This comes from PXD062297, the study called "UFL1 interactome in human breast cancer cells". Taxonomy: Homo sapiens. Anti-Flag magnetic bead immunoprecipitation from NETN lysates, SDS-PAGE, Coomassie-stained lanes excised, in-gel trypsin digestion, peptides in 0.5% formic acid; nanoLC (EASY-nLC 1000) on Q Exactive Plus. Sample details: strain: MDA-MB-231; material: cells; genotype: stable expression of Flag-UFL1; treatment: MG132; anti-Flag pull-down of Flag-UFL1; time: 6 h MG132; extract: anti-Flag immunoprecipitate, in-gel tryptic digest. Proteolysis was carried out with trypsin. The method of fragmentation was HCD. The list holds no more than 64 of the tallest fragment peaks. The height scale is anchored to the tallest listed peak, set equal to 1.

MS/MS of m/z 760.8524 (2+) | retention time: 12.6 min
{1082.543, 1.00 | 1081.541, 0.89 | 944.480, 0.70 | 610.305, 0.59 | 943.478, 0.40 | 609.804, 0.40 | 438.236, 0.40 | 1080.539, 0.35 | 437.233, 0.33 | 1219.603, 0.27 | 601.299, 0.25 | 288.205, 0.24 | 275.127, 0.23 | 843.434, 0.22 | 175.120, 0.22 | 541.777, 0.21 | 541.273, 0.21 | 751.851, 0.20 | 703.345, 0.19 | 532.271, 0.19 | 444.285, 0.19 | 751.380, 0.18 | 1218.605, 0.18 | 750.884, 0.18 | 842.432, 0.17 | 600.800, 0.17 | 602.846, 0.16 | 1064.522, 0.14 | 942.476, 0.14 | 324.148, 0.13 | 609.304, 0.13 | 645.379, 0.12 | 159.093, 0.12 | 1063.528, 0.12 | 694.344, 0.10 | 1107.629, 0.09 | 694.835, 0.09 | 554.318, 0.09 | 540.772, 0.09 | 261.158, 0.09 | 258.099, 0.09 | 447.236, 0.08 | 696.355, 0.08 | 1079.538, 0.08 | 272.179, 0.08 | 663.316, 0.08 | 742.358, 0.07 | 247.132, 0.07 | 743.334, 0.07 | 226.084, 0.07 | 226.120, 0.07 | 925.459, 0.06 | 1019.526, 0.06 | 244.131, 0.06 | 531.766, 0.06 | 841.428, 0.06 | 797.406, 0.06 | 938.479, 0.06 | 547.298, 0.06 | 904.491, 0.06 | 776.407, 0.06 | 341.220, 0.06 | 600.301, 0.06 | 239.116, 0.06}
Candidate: ENEEDKLTDWNK [90%]
PTMs: none
Monoisotopic mass: 1519.6791 Da
Mass error: +7.3 ppm
Share of listed intensity explained: 7%
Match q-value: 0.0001
Source protein: RNA-binding protein 6 (RBM6, P78332)
Species: Homo sapiens
Measured neutral mass: 1519.690 Da
Order not fixed by the main ion series: E1-E4, T8-D9, N11-K12
Fragment ions: {"immonium W": 159.093, "b(2)-H2O": 226.084, "y(2)-NH3": 244.131, "y(2)": 261.158, "y(3)": 447.236, "y(5)": 663.316, "p-H2O++": 751.851, "y(6)": 776.407, "y(7)": 904.491, "y(8)": 1019.526}